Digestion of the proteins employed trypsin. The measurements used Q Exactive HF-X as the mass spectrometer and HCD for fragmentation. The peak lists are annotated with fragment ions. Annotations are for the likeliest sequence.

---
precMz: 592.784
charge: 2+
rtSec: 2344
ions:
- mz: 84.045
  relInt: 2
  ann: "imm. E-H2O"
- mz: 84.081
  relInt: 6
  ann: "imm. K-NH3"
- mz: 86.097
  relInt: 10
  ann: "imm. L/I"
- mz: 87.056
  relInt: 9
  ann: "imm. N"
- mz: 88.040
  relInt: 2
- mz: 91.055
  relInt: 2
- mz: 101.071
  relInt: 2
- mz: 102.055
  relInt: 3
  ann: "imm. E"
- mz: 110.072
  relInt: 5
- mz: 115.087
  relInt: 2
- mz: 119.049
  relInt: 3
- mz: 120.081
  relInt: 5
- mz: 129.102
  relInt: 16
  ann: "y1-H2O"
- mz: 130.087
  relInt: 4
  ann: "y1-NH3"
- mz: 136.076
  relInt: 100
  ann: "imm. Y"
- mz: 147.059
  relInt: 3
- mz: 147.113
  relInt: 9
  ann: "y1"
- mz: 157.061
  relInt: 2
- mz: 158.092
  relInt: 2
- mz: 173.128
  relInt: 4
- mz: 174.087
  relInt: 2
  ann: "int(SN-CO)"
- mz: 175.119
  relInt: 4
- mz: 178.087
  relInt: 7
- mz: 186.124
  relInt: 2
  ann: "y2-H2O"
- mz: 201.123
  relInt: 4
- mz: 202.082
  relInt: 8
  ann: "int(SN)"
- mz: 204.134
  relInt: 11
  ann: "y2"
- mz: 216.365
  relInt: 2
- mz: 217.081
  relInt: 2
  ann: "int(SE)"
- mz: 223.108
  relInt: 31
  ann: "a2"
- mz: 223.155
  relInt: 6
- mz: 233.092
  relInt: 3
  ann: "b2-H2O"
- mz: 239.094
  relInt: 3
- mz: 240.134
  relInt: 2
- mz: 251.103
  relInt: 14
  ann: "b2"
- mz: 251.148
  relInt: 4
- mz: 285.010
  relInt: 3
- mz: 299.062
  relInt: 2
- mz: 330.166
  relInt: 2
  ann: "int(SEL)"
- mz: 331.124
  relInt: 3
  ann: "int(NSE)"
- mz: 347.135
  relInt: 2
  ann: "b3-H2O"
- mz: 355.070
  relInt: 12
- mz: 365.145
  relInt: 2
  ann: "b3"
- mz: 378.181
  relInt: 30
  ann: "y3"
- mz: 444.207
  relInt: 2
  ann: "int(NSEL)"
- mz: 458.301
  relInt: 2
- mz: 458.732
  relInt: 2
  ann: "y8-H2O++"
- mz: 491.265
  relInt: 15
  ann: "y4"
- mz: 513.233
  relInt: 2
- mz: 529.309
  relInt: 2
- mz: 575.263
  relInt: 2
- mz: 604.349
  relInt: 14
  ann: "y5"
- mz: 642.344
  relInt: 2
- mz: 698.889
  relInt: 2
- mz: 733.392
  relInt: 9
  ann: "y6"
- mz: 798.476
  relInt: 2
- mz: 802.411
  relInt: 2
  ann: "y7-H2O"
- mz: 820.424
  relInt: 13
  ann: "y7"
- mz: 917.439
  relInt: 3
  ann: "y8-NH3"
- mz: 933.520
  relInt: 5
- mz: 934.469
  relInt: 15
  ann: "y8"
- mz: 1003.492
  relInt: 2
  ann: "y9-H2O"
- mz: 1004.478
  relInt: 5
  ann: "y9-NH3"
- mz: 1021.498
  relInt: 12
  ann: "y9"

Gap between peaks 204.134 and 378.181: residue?
The two peaks differ by 174.047; this matches cysteine (C) with propionamide, residue mass 174.046.

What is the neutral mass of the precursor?
A neutral mass of 1183.553 Da follows from (m/z − 1.00728) × 2.

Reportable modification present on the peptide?
Yes, namely propionamide on C8.

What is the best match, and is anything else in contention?
YSNSELLC[Propionamide]GK (confidence 90%)

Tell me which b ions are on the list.
b2 and b3.

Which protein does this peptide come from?
Photosystem I reaction center subunit III (psaF, D1J7A8), residues 112 to 121.

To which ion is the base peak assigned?
You are looking at imm. Y at m/z 136.076, which corresponds to the immonium ion of tyrosine.